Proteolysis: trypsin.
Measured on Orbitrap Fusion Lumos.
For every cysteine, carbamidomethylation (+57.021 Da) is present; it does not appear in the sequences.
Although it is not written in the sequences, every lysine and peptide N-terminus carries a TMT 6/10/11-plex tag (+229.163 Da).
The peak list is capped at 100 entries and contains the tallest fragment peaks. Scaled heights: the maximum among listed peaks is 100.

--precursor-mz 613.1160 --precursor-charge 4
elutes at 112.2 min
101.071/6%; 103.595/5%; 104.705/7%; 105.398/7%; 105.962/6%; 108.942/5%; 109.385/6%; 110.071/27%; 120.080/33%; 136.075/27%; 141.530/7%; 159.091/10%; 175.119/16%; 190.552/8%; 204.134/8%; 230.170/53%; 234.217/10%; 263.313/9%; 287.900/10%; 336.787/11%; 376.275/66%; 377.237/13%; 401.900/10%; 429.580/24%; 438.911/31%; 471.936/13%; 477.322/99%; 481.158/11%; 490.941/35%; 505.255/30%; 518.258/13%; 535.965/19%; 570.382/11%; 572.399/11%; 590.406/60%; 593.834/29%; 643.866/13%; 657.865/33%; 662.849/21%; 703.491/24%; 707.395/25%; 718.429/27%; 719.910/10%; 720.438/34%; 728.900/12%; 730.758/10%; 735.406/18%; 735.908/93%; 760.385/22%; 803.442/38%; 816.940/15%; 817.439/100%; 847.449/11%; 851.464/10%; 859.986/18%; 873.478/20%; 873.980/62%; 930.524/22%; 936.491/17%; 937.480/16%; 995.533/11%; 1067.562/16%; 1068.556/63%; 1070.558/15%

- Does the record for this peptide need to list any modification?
  Modifications to report: none.

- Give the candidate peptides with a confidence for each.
  HEFGKEQVGYLLLTK [0.99]

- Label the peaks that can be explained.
  * 376.275 = y1 +K
* 477.322 = y2 +T
* 590.406 = y3 +L
* 703.491 = y4 +L
* 593.834 = b6++
* 657.865 = b7++ +Q
* 438.911 = b7+++
* 707.395 = b8++ +V
* 471.936 = b8+++
* 735.908 = b9++ +G
* 490.941 = b9+++
* 817.439 = b10++ +Y
* 873.980 = b11++ +L
* 930.524 = b12++ +L
* 572.399 = y3-H2O
* 101.071 = immonium Q
* 110.071 = immonium H
* 120.080 = immonium F
* 136.075 = immonium Y
* 230.170 = tag ion